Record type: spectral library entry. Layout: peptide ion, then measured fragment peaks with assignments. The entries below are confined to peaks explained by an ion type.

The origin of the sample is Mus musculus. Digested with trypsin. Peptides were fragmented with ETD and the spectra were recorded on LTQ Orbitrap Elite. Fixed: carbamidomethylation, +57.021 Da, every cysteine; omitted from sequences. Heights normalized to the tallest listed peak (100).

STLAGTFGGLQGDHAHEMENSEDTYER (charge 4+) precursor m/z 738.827
159.101	14	z1
288.146	14	z2
447.256	10	c5
552.253	9	z4
667.284	12	z5
784.381	14	c16^2+
784.890	17	c16^2+ iso1
796.321	8	z6
809.427	7	c9
848.905	15	c17^2+
922.499	10	c10
997.392	9	z8
1016.398	8	z17^2+
1035.970	9	c20^2+
1072.935	8	z18^2+
1079.496	8	c21^2+
1107.562	100	c12
1144.009	10	c22^2+
1144.514	18	c22^2+ iso1
1257.477	13	z10
1333.582	10	c25^2+
1386.544	11	z11
1398.101	11	c26^2+
ID confidence: 0.99

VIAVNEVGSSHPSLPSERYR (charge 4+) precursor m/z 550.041
159.101	82	z1
175.119	16	y1
230.187	49	c2
322.165	54	z2
400.293	25	c4
452.744	35	z7^2+
478.269	17	z3
496.259	18	z8^2+
514.337	66	c5
613.315	22	z10^2+
643.378	33	c6
694.690	16	z19^3+
700.347	36	z12^2+
742.453	23	c7
778.396	31	z14^2+
799.468	35	c8
842.915	68	z15^2+
860.948	16	c17^2+
886.497	13	c9
899.934	34	z16^2+
905.481	17	z7+1
939.002	39	c18^2+
939.508	51	c18^2+ iso1
973.531	26	c10
984.990	43	z18^2+
1020.531	100	c19^2+
1294.684	24	c13
1556.787	13	z14+1
1969.969	16	z18+1
ID confidence: 0.99